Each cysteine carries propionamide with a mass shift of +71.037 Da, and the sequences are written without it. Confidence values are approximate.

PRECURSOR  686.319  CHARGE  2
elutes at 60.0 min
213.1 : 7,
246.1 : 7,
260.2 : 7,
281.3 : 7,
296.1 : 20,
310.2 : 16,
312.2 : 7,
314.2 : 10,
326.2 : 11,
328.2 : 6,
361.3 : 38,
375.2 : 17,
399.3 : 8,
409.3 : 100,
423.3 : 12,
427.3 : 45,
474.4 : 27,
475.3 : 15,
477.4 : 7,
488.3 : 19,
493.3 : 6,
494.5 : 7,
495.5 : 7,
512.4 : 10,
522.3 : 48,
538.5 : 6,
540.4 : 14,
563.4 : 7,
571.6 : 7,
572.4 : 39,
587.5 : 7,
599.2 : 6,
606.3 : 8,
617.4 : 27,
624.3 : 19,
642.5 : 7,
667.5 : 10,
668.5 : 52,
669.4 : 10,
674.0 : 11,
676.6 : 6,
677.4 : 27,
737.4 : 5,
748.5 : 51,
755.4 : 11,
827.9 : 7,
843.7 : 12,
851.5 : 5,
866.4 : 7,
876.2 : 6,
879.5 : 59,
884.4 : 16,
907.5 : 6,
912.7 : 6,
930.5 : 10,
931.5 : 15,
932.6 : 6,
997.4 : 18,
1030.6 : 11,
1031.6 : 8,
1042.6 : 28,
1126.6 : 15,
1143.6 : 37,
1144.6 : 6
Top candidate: DITYMMEIEAR - 0.99
Elemental formula: C58H94N14O20S2
Theoretical neutral mass: 1370.6210 Da
Cleavages seen: 8 of 10
Precursor neutral mass: 1370.623 Da
Annotated peaks:
246.1	y(2)
312.2	b(3)-H2O
375.2	y(3)
488.3	y(4)
493.3	b(4)
572.4	y(9)++
606.3	b(5)-H2O
617.4	y(5)
624.3	b(5)
677.4	precursor-H2O++
737.4	b(6)-H2O
748.5	y(6)
755.4	b(6)
866.4	b(7)-H2O
879.5	y(7)
884.4	b(7)
997.4	b(8)
1042.6	y(8)
1126.6	b(9)
1143.6	y(9)
1144.6	y(9) isotope

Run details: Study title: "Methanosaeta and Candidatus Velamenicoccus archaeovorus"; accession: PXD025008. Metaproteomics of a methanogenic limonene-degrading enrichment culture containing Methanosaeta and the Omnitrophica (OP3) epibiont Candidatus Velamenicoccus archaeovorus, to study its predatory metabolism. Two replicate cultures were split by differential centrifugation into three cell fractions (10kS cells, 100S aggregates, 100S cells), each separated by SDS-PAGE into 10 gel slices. Conditions of this sample: run type: fraction series; organism: Methanosaeta and Candidatus Velamenicoccus archaeovorus (enrichment culture); material: cells; medium: methanogenic medium with limonene as carbon source; extract: 10 000 S pellet (10kS cells); fraction: gel slice 10. Protease: trypsin. Instrument and fragmentation method: LTQ Orbitrap Velos, CID. Low-resolution MS/MS; allow 0.5 m/z on fragment masses.